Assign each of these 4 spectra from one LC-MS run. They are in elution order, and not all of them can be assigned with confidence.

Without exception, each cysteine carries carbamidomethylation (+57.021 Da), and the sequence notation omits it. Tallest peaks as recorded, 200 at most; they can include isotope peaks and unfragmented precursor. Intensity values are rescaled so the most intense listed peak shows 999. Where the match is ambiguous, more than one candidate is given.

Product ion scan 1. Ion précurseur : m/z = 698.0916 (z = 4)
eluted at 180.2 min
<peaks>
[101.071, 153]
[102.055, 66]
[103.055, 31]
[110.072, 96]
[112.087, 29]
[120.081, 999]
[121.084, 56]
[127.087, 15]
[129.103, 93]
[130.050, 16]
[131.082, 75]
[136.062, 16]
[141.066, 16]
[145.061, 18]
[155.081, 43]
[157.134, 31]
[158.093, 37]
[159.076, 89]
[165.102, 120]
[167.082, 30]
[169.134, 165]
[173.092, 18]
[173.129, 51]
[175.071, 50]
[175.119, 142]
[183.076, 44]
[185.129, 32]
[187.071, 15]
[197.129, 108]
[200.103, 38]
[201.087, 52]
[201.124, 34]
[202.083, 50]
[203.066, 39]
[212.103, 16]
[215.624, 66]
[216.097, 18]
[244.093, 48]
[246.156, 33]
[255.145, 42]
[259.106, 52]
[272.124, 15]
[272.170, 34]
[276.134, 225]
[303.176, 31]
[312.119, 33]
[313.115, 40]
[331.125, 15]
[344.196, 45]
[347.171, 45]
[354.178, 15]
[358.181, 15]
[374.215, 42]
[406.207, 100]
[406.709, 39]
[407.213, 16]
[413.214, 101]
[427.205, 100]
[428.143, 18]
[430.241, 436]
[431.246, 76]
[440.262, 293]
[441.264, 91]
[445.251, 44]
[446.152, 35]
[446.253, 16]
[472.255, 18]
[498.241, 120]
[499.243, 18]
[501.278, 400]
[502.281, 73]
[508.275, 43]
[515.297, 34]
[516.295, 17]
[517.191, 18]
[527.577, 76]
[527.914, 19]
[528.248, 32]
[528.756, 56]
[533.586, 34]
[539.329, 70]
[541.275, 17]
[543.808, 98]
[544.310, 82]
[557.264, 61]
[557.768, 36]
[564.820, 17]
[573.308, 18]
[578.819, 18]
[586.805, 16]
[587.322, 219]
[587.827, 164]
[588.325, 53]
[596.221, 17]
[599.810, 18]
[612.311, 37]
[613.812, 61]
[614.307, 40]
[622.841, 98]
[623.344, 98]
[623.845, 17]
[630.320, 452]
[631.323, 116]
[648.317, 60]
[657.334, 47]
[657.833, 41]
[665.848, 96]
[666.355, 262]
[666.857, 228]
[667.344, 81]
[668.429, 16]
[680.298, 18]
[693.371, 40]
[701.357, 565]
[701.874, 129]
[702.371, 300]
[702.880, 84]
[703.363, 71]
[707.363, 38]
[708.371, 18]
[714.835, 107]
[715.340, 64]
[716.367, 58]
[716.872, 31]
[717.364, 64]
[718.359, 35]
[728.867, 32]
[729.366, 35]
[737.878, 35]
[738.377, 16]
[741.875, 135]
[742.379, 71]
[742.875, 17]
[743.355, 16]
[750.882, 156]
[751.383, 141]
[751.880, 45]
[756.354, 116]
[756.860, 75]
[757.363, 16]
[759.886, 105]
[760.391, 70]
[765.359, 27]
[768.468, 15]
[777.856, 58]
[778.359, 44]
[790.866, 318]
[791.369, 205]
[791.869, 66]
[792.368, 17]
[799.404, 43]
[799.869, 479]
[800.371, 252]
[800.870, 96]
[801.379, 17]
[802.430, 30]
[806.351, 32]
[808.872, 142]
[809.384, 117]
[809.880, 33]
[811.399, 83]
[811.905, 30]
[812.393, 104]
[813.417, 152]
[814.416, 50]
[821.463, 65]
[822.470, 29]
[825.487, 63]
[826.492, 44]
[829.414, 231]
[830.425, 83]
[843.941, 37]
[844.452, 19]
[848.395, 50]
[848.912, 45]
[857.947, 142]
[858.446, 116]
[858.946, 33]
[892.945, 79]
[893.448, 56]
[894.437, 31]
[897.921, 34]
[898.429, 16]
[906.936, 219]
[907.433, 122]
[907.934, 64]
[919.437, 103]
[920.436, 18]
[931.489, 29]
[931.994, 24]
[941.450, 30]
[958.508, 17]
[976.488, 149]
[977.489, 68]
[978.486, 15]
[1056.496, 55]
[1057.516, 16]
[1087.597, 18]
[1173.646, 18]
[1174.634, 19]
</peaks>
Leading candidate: RSNS[Phospho]APLIHGLSDTSPVFQAEAPSAR isolated at M+1
Probability correct: 55%
Lower-ranked matches: RS[Phospho]NSAPLIHGLSDTSPVFQAEAPSAR isolated at M+1 (confidence 40%)
Too few site-determining ions to place the modification firmly.
Fragment assignments (first sequence): {"175.119": "y1", "246.156": "y2", "430.241": "y4", "215.624": "y4^2+", "501.278": "y5", "630.320": "y6", "701.357": "y7", "829.414": "y8", "976.488": "y9", "586.805": "y11^2+", "358.181": "b3", "596.221": "b5", "806.351": "b7", "919.437": "b8", "1056.496": "b9", "528.756": "b9^2+", "557.264": "b10^2+", "613.812": "b11^2+", "714.835": "b13^2+", "765.359": "b14^2+", "808.872": "b15^2+", "906.936": "b17^2+", "848.395": "b24^3+", "158.093": "y1-NH3", "413.214": "y4-NH3", "612.311": "y6-H2O", "811.399": "y8-H2O", "812.393": "y8-NH3", "406.207": "y8-H2O^2+", "427.205": "b4-H3PO4", "498.241": "b5-H3PO4", "821.463": "b8-H3PO4", "508.275": "b10-H3PO4^2+", "564.820": "b11-H3PO4^2+", "648.317": "b12-H2O^2+", "665.848": "b13-H3PO4^2+", "716.367": "b14-H3PO4^2+", "756.354": "b14-H2O^2+", "759.886": "b15-H3PO4^2+", "799.869": "b15-H2O^2+", "857.947": "b17-H3PO4^2+", "897.921": "b17-H2O^2+", "931.489": "b18-H3PO4^2+", "778.359": "a7", "131.082": "internal SA-CO", "141.066": "internal SA-H2O", "159.076": "internal SA", "169.134": "internal PV-CO", "173.092": "internal AE-CO", "173.129": "internal LS-CO", "175.071": "internal SD-CO", "183.076": "internal AE-H2O", "197.129": "internal PV", "200.103": "internal QA", "201.087": "internal AE", "201.124": "internal LS", "202.083": "internal SN", "203.066": "internal SD", "272.124": "internal AEA", "276.134": "internal FQ", "344.196": "internal PVF", "347.171": "internal FQA", "472.255": "internal PVFQ", "101.071": "immonium Q", "102.055": "immonium E", "110.072": "immonium H", "112.087": "immonium R-NH3", "120.081": "immonium F", "121.084": "immonium F isotope", "406.709": "y8-H2O^2+ isotope", "407.213": "y8-H2O^2+ 2nd isotope", "431.246": "y4 isotope", "499.243": "b5-H3PO4 isotope", "502.281": "y5 isotope", "557.768": "b10^2+ isotope", "631.323": "y6 isotope", "666.355": "b13-H3PO4^2+ isotope", "666.857": "b13-H3PO4^2+ 2nd isotope", "715.340": "b13^2+ isotope", "716.872": "b14-H3PO4^2+ isotope", "756.860": "b14-H2O^2+ isotope", "757.363": "b14-H2O^2+ 2nd isotope", "760.391": "b15-H3PO4^2+ isotope", "800.371": "b15-H2O^2+ isotope", "800.870": "b15-H2O^2+ 2nd isotope", "801.379": "b15-H2O^2+ 3rd isotope", "822.470": "b8-H3PO4 isotope", "830.425": "y8 isotope", "858.446": "b17-H3PO4^2+ isotope", "858.946": "b17-H3PO4^2+ 2nd isotope", "898.429": "b17-H2O^2+ isotope", "907.433": "b17^2+ isotope", "907.934": "b17^2+ 2nd isotope", "920.436": "b8 isotope", "931.994": "b18-H3PO4^2+ isotope", "977.489": "y9 isotope", "978.486": "y9 2nd isotope"}

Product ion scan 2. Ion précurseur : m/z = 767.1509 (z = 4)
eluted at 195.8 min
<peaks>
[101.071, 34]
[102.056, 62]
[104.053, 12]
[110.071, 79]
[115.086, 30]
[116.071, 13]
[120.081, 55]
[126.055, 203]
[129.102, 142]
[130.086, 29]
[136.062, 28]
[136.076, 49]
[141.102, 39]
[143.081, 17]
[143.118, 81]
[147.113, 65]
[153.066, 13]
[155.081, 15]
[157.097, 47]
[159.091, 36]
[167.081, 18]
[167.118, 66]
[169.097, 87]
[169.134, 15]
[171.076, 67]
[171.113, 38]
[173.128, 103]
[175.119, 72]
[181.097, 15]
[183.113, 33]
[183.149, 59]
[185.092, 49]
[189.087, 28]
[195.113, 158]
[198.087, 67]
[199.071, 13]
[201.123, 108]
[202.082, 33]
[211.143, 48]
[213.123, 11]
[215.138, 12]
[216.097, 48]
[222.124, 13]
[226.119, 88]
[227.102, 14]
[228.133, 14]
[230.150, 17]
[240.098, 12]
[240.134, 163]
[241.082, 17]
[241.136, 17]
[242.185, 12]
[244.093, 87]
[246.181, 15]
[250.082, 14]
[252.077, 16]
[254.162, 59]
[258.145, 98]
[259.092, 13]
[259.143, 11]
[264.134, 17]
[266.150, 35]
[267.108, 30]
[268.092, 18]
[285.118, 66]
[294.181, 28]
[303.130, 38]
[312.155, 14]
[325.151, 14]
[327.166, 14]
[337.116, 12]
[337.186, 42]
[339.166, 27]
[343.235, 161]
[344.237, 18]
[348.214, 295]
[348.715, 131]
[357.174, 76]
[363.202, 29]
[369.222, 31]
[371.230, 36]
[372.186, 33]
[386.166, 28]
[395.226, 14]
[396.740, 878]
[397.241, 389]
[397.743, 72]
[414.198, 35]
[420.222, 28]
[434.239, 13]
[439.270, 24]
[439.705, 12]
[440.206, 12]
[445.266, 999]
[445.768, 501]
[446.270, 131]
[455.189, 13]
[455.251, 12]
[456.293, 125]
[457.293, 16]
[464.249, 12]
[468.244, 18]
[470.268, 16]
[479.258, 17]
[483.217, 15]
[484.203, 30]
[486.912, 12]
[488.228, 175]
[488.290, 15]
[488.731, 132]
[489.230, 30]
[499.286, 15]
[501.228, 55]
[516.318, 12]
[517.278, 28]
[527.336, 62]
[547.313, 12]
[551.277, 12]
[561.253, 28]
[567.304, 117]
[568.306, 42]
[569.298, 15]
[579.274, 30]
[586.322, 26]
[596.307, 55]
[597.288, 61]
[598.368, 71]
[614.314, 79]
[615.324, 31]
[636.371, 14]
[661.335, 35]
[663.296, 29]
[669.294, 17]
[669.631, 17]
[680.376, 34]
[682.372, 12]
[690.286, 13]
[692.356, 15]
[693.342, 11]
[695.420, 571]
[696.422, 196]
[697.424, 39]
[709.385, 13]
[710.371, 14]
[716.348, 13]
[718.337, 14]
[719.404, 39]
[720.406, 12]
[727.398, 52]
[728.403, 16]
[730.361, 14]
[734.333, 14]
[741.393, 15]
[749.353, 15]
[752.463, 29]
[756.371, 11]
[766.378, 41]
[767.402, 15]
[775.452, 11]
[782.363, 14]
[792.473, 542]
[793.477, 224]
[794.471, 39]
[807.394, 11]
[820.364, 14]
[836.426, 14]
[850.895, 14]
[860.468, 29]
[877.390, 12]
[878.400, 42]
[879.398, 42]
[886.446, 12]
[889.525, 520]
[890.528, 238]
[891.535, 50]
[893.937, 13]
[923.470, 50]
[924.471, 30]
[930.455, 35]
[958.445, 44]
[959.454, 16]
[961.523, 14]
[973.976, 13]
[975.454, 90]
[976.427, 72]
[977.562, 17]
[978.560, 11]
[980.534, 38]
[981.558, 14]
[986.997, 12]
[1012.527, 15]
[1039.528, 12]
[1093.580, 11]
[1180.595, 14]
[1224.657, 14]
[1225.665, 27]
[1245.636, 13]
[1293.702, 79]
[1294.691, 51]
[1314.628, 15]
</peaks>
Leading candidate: LSGINEIPRPFS[Phospho]PPVTSNTSPPPAAPLAR isolated at M+2
Probability correct: 70%
Lower-ranked matches: LSGINEIPRPFSPPVTSNTS[Phospho]PPPAAPLAR isolated at M+2 (confidence 15%); LSGINEIPRPFSPPVTS[Phospho]NTSPPPAAPLAR isolated at M+2 (confidence 5%)
Too few site-determining ions to place the modification firmly.
Fragment assignments (first sequence): {"175.119": "y1", "456.293": "y4", "598.368": "y6", "695.420": "y7", "348.214": "y7^2+", "792.473": "y8", "396.740": "y8^2+", "889.525": "y9", "445.266": "y9^2+", "201.123": "b2", "258.145": "b3", "371.230": "b4", "614.314": "b6", "727.398": "b7", "439.270": "y4-NH3", "775.452": "y8-NH3", "183.113": "b2-H2O", "240.134": "b3-H2O", "468.244": "b5-NH3", "596.307": "b6-H2O", "597.288": "b6-NH3", "709.385": "b7-H2O", "710.371": "b7-NH3", "1293.702": "b12-H3PO4", "173.128": "a2", "230.150": "a3", "343.235": "a4", "586.322": "a6", "115.086": "internal AA-CO", "141.102": "internal PA-CO", "143.081": "internal AA", "143.118": "internal GI-CO", "157.097": "internal SP-CO", "167.081": "internal SP-H2O", "167.118": "internal PP-CO", "169.097": "internal PA", "171.076": "internal TS-H2O", "171.113": "internal GI", "183.149": "internal IP-CO", "185.092": "internal SP", "189.087": "internal TS", "195.113": "internal PP", "198.087": "internal NT-H2O", "202.082": "internal SN", "211.143": "internal IP", "216.097": "internal NT", "228.133": "internal IN", "244.093": "internal NE", "254.162": "internal PR", "266.150": "internal PPA", "285.118": "internal TSN-H2O", "294.181": "internal PPV", "303.130": "internal TSN", "337.186": "internal PPAA", "339.166": "internal INE-H2O", "357.174": "internal INE", "363.202": "internal PPPA", "372.186": "internal SGIN", "395.226": "internal PPVT", "414.198": "internal GINE", "434.239": "internal PPPAA", "102.056": "immonium E", "120.081": "immonium F", "241.136": "b3-H2O isotope", "344.237": "a4 isotope", "348.715": "y7^2+ isotope", "397.241": "y8^2+ isotope", "397.743": "y8^2+ 2nd isotope", "445.768": "y9^2+ isotope", "446.270": "y9^2+ 2nd isotope", "457.293": "y4 isotope", "696.422": "y7 isotope", "697.424": "y7 2nd isotope", "728.403": "b7 isotope", "793.477": "y8 isotope", "890.528": "y9 isotope", "891.535": "y9 2nd isotope"}

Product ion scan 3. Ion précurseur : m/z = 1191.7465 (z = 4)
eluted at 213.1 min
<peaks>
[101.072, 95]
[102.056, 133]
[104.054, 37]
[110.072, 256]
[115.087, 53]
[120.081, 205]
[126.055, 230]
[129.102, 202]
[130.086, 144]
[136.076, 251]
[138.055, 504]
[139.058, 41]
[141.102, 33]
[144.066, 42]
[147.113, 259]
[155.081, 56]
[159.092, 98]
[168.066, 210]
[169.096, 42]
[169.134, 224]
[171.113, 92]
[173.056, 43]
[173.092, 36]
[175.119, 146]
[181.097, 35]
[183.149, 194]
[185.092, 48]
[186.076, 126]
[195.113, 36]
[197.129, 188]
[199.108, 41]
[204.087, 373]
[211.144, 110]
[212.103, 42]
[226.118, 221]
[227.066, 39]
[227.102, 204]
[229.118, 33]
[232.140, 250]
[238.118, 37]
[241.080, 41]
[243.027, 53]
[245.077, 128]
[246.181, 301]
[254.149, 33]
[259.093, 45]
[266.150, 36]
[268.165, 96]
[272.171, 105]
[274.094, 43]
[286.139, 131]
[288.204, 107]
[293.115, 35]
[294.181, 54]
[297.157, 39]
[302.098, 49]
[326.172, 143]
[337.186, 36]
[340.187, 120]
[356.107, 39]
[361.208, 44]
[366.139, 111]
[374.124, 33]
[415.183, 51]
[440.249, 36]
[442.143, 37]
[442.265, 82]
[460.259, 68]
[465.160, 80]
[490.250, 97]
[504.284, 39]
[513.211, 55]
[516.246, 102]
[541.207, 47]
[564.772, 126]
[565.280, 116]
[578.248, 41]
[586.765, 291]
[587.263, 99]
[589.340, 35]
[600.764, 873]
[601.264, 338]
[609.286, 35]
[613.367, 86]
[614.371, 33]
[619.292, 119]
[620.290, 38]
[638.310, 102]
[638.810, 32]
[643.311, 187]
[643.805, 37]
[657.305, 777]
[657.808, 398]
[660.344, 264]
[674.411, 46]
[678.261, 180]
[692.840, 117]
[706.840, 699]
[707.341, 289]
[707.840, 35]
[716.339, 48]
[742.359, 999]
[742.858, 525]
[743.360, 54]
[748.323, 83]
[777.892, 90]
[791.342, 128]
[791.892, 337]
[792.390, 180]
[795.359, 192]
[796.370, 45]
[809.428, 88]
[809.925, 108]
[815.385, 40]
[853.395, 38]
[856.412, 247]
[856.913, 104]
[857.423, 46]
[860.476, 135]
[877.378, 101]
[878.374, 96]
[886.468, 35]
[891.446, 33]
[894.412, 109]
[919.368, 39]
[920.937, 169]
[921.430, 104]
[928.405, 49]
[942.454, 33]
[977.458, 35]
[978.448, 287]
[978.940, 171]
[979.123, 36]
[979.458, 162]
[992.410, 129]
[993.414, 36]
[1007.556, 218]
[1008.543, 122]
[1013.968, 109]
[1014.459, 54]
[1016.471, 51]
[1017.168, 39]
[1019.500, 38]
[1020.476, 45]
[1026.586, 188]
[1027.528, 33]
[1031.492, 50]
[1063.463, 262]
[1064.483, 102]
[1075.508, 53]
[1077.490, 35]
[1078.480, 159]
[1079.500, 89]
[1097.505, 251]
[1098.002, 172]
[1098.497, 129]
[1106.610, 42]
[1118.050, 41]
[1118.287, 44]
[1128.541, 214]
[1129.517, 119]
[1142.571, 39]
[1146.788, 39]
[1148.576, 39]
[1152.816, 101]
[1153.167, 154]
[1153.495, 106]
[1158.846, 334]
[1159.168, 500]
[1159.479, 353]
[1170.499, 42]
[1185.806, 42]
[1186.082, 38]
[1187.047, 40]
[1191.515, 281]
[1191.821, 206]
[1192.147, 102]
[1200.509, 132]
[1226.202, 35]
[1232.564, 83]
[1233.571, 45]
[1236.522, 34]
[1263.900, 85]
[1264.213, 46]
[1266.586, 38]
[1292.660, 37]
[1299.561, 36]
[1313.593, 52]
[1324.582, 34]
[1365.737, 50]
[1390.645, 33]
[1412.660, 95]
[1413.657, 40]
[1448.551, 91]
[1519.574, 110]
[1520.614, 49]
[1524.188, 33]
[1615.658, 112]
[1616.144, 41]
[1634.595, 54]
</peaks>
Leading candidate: IGDEYAEDS[Phospho]S[Phospho]DEEDIRNTVGNVPLEWYDDFPHVGYDLDGR isolated at M+2
Probability correct: 35%
Lower-ranked matches: IGDEYAEDS[Phospho]SDEEDIRNT[Phospho]VGNVPLEWYDDFPHVGYDLDGR isolated at M+2 (confidence 15%); IGDEYAEDSS[Phospho]DEEDIRNT[Phospho]VGNVPLEWYDDFPHVGYDLDGR isolated at M+2 (confidence 10%); IGDEY[Phospho]AEDS[Phospho]SDEEDIRNTVGNVPLEWYDDFPHVGYDLDGR isolated at M+2 (confidence 10%); something unlisted (confidence 30%)
Too few site-determining ions to place the modification firmly.
Fragment assignments (first sequence): {"175.119": "y1", "232.140": "y2", "460.259": "y4", "795.359": "y7", "1031.492": "y9", "516.246": "y9^2+", "1128.541": "y10", "564.772": "y10^2+", "638.310": "y11^2+", "1390.645": "y12", "1097.505": "y18^2+", "1232.564": "y21^2+", "171.113": "b2", "286.139": "b3", "415.183": "b4", "578.248": "b5", "102.056": "immonium E", "110.072": "immonium H", "120.081": "immonium F", "136.076": "immonium Y", "159.092": "immonium W", "638.810": "y11^2+ isotope", "796.370": "y7 isotope", "1098.002": "y18^2+ isotope", "1098.497": "y18^2+ 2nd isotope"}

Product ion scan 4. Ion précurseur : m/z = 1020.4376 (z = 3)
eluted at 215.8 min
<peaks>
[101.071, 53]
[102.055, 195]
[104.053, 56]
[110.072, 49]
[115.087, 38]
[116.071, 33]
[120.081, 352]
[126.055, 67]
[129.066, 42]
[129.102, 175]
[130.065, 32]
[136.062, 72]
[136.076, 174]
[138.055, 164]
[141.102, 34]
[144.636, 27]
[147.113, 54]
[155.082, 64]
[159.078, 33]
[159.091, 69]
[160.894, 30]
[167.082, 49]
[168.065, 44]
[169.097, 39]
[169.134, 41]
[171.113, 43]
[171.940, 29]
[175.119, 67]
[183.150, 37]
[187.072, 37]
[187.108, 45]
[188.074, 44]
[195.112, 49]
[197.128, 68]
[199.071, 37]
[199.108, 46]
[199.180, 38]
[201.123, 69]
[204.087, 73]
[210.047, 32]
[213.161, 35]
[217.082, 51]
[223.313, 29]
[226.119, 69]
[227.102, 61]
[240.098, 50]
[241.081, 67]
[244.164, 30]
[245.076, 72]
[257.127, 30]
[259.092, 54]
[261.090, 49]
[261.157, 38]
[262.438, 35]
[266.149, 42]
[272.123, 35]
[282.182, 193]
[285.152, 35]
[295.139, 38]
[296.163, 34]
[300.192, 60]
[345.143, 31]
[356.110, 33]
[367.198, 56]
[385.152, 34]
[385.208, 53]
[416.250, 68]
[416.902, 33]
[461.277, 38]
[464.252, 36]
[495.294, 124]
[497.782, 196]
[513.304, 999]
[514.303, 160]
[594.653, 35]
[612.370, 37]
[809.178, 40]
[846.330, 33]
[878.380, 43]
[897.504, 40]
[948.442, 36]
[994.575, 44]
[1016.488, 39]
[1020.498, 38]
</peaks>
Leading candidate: VSLLFEDDVDS[Phospho]GGS[Phospho]LFGS[Phospho]PPTSVPPATK
Probability correct: 50%
Lower-ranked matches: something unlisted (confidence 50%)
Fragment assignments: {"147.113": "y1", "416.250": "y4", "513.304": "y5", "612.370": "y6", "897.504": "y9", "497.782": "y10^2+", "187.108": "b2", "300.192": "b3", "129.102": "y1-H2O", "116.071": "y2-NH3^2+", "495.294": "y5-H2O", "169.097": "b2-H2O", "282.182": "b3-H2O", "266.149": "internal PPA", "367.198": "internal PPAT", "385.208": "internal PTSV", "461.277": "internal SLLF", "102.055": "immonium E", "120.081": "immonium F", "514.303": "y5 isotope"}

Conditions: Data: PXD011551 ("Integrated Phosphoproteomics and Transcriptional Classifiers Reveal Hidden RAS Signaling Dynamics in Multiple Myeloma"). The sample derives from Homo sapiens. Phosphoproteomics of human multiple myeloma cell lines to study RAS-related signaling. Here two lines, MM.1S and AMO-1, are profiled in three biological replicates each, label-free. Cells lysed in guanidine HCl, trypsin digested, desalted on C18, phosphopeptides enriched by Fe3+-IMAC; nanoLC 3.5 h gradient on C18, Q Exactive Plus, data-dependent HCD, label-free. The sample: health: multiple myeloma; strain: AMO-1; extract: phosphopeptide enrichment (Fe3+-IMAC). The protease here was trypsin. These are HCD spectra acquired on Q Exactive Plus.